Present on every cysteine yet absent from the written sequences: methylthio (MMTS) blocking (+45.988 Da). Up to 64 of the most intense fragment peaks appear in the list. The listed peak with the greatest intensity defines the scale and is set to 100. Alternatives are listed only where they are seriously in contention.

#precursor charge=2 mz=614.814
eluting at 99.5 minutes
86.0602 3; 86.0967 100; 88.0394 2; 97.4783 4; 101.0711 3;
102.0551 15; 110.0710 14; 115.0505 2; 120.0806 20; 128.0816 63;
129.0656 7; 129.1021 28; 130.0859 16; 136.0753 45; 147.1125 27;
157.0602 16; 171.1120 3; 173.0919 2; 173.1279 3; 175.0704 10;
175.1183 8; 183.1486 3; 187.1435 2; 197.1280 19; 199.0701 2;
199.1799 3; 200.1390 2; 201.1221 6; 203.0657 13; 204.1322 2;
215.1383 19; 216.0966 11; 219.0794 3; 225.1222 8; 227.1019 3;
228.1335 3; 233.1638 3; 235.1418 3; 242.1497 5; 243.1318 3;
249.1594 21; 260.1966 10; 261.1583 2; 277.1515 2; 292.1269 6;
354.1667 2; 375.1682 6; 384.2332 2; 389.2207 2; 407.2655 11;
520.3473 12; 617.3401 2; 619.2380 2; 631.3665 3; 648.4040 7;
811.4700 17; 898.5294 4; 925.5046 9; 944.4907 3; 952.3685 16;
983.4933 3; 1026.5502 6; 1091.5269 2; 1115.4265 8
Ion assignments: 86.0967 (imm L/I); 136.0753 (imm Y); 129.1021 (y1-H2O); 147.1125 (y1); 120.0806 (imm F); 811.4700 (y6); 130.0859 (y1-NH3); 203.0657 (b2); 520.3473 (y4); 216.0966 (int TN); 407.2655 (y3); 260.1966 (y2); 175.0704 (a2); 925.5046 (y7); 648.4040 (y5); 1026.5502 (y8); 292.1269 (int YQ); 242.1497 (int QL); 101.0711 (imm Q); 233.1638 (int LF-CO); 261.1583 (int LF); 88.0394 (imm D)
Rank 1: SDTNYQLFIK
P(correct): 99%
Alternatives: nothing close
Monoisotopic mass: 1227.6136 Da
Bond coverage: 8 of 9
Source protein: Protein transport protein SEC39 (SEC39, Q12745)
Location: 245-254
Organism: Saccharomyces cerevisiae
Observed mass: 1227.613 Da

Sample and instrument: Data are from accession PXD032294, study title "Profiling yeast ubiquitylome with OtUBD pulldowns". Source organism: Saccharomyces cerevisiae. Conditions of this sample: material: whole cell lysate, affinity pulldown eluate; medium: YPD; time: mid-exponential phase. Protein digestion was performed with trypsin. Analysis was carried out on Q Exactive.